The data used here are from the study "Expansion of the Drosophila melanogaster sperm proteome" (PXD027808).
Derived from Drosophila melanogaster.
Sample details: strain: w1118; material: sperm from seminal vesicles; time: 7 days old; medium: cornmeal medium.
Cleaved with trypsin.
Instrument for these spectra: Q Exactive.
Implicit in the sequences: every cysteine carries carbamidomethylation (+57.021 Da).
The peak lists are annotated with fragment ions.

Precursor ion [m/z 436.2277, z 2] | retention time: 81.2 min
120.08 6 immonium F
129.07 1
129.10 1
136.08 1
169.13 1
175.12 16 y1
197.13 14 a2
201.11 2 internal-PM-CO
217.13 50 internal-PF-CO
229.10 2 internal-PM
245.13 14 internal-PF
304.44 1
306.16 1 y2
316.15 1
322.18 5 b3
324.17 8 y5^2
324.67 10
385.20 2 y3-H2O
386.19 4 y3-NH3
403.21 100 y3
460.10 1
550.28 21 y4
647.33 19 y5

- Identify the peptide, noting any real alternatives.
  [Gln->pyro-Glu]-QIPFPMR, probability 0.99

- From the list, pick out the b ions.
  b3.

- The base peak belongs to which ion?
  The signal at m/z 403.21 corresponds to y3, namely the last 3 residues (PMR), charge 1+.